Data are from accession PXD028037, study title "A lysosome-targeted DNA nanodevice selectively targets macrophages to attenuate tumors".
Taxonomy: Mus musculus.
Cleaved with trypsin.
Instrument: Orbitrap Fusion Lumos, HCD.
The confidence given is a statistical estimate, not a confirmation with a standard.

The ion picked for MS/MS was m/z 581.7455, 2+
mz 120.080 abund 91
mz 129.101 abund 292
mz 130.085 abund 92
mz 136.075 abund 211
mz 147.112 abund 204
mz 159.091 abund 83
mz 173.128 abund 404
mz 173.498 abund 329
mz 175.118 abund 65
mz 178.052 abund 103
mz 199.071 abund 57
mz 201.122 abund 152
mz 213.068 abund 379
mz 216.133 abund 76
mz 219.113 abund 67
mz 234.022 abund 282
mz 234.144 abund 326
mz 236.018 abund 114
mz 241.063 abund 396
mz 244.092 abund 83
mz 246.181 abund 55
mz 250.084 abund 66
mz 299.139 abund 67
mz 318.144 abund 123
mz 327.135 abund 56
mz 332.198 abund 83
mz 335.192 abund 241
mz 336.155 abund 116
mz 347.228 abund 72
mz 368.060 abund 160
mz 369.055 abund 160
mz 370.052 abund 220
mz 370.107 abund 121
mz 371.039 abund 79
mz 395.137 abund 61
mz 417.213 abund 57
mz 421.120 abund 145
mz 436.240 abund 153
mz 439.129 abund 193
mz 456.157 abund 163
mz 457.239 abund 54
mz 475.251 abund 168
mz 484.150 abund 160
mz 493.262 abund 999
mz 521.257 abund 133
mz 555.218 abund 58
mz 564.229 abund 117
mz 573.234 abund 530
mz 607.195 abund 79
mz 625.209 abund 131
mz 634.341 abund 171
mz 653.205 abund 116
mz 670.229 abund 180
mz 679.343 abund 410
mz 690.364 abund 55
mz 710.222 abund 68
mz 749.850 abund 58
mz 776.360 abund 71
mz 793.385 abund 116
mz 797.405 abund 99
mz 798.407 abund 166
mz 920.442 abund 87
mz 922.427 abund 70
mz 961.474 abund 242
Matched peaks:
- y1, 147.112
- y2, 234.144
- y3, 335.192
- y4, 436.240
- y5, 493.262
- y6, 679.343
- y7, 793.385
- y8, 922.427
- b2, 241.063
- b3, 370.107
- b4, 484.150
- b5, 670.229
- y1-H2O, 129.101
- y1-NH3, 130.085
- y2-H2O, 216.133
- y5-H2O, 475.251
- y7-NH3, 776.360
- b5-NH3, 653.205
- b6-NH3, 710.222
- a2, 213.068
- a4, 456.157
- precursor-NH3²⁺, 573.234
- internal EN, 244.092
- Imm-W, 159.091
Assignment: C(pyrocam)PENWGTTSK
Reliability: 75%
Also possible: anything else (prob. 25%)